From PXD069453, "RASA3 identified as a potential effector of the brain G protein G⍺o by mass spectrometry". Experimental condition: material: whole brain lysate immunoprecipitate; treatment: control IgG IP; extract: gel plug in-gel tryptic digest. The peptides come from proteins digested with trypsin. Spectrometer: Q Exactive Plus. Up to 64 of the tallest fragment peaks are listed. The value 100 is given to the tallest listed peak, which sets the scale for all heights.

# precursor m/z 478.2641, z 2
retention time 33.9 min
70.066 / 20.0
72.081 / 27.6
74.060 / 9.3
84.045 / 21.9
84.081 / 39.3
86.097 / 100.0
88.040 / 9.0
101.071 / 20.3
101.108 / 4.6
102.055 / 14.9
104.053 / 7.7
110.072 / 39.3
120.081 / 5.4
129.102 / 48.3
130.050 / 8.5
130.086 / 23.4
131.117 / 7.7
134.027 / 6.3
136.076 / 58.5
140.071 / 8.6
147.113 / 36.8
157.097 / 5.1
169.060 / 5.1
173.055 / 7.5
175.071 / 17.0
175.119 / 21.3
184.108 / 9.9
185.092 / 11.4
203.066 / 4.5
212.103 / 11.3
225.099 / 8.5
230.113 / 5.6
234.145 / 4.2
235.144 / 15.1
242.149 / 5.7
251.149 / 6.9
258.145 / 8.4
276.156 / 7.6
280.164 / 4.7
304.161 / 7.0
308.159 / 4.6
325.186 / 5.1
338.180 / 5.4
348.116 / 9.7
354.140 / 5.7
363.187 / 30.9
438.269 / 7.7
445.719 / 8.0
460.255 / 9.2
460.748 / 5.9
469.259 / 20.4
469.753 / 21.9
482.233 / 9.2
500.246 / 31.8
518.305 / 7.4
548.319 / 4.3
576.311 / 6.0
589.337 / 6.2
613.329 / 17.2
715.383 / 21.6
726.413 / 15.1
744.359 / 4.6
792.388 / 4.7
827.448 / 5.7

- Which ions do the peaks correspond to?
  147.11 is y1, 276.16 is y2, 363.19 is y3, 500.25 is y4, 613.33 is y5, 726.41 is y6, 230.11 is b2, 129.10 is y1-H2O, 130.09 is y1-NH3, 258.15 is y2-H2O, 482.23 is y4-H2O, 212.10 is b2-H2O, 325.19 is b3-H2O, 438.27 is b4-H2O, 576.31 is b5-NH3, 792.39 is b7-NH3, 101.07 is a1, 469.26 is p-H2O++, 469.75 is p-NH3++, 225.10 is int. HS, 251.15 is int. LH, 338.18 is int. LHS, 354.14 is int. HSE, 74.06 is imm T, 84.05 is imm E-H2O, 84.08 is imm K-NH3, 86.10 is imm L/I, 101.11 is imm K, 102.06 is imm E, 110.07 is imm H

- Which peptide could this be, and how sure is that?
  QTLLHSEK
Match probability: 0.99

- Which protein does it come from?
  Protein phosphatase 1 regulatory subunit 12A (Ppp1r12a, Q9DBR7), residues 287 to 294.

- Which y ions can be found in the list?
  y1, y2, y3, y4, y5 and y6.

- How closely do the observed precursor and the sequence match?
  Error in ppm: +0.2 (calculated m/z 478.2640).